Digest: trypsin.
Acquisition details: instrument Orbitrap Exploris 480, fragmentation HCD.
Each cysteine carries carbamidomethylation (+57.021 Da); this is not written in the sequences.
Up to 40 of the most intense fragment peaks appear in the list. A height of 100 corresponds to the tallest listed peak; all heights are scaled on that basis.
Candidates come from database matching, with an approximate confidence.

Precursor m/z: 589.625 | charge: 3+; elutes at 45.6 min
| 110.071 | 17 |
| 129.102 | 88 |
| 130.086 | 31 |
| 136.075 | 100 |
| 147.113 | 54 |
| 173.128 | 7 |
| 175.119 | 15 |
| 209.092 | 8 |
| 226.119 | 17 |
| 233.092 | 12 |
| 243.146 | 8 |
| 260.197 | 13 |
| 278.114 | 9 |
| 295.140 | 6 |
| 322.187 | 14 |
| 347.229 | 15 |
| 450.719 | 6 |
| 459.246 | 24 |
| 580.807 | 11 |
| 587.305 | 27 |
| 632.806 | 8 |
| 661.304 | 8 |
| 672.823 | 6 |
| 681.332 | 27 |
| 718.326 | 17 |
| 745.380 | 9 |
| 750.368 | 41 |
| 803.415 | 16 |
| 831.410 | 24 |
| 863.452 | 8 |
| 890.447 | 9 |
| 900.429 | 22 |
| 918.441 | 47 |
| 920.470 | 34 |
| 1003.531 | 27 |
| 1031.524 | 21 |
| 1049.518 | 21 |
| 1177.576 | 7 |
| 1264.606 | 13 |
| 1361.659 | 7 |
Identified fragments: 175.119 is y1 +R | 322.187 is y2 +F | 459.246 is y3 +H | 587.305 is y4 +Q | 750.368 is y5 +Y | 863.452 is y6 +L | 920.470 is y7 +G | 1049.518 is y8 +E | 1177.576 is y9 +Q | 1264.606 is y10 +S | 632.806 is y10^2+ | 1361.659 is y11 +P | 681.332 is y11^2+ | 745.380 is y12^2+ +K | 278.114 is b2 +YN | 672.823 is y11-NH3^2+ | 243.146 is int NK | 110.071 is H immonium | 136.075 is Y immonium
Best hit: YNKPSQEGLYQHFR
Confidence: firm
Other candidates: none found
Modifications: none
Elemental formula: C80H115N23O23
Monoisotopic mass: 1765.8536 Da
Measured neutral mass: 1765.853 Da
Specificity: one end was not made by the enzyme
Order taken from the database: Y1-N2